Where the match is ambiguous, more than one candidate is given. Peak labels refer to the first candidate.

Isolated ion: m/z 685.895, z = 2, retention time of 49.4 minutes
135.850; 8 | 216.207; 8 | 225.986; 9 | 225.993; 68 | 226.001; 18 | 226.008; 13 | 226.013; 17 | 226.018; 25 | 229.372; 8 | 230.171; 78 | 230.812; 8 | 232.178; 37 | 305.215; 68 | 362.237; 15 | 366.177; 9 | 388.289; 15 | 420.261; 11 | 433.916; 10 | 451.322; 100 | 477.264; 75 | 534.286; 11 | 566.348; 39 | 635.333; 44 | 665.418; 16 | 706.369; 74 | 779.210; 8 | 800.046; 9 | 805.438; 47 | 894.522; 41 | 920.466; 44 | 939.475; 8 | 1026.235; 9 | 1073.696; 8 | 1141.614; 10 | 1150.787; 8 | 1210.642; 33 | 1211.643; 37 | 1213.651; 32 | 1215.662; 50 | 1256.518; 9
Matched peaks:
| m/z | ion |
|---|---|
| 305.22 | whole tag |
| 362.24 | b(1) |
| 451.32 | y(1) |
| 477.26 | b(2) |
| 534.29 | b(3) |
| 566.35 | y(2) |
| 635.33 | b(4) |
| 665.42 | y(3) |
| 706.37 | b(5) |
| 805.44 | b(6) |
| 894.52 | y(6) |
| 920.47 | b(7) |
Suggested sequence: [TMTpro]-GDGTAVDK[TMTpro]
Posterior probability: 99%
Theoretical neutral mass: 1369.7698 Da; Intensity explained: 50%; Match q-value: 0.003

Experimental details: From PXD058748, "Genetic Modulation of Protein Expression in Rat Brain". The sample was taken from Rattus norvegicus. Sample conditions: material: whole brain. The proteins had been digested by trypsin. Instrument used: Orbitrap Fusion. Fragmentation used: HCD.